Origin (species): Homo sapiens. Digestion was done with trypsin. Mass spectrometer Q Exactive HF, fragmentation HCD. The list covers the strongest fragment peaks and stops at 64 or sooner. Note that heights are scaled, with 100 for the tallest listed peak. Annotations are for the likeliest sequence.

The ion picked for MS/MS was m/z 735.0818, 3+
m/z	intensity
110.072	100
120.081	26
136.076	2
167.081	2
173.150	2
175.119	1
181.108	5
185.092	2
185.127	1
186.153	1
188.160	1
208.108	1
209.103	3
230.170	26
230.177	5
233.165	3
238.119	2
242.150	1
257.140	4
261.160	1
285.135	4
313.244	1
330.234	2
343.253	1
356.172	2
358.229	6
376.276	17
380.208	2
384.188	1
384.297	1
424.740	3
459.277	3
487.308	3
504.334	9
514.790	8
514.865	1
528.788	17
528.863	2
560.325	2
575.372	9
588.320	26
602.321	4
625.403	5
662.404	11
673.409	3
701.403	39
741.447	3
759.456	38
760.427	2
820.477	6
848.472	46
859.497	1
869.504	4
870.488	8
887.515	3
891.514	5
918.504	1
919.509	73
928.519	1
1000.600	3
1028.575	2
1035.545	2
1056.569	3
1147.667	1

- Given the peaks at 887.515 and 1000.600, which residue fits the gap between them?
  The spacing comes out at 113.085. That corresponds to leucine or isoleucine (L/I), residue mass 113.084.

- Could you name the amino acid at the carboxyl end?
  Lysine (K).

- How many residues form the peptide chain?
  15 amino acid residues.

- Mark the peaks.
  376.276 y1; 504.334 y2; 575.372 y3; 662.404 y4; 759.456 y5; 887.515 y6; 1000.600 y7; 1147.667 y8; 358.229 b1; 459.277 b2; 588.320 b3; 701.403 b4; 848.472 b5; 919.509 b6; 1056.569 b7; 528.788 b7^2; 602.321 b8^2; 487.308 y2-NH3; 741.447 y5-H2O; 869.504 y6-H2O; 870.488 y6-NH3; 330.234 a1; 560.325 a3; 673.409 a4; 820.477 a5; 891.514 a6; 1028.575 a7; 167.081 int PS-H2O; 181.108 int AH-CO; 185.092 int PS; 209.103 int AH; 233.165 int LF-CO; 242.150 int IQ; 257.140 int HF-CO; 261.160 int LF; 285.135 int HF; 356.172 int FAH; 384.188 int QPSA; 110.072 imm H; 120.081 imm F; 230.170 whole tag

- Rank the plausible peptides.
  - (tmt)-QTELFAHFIQPSAQK(tmt): 0.99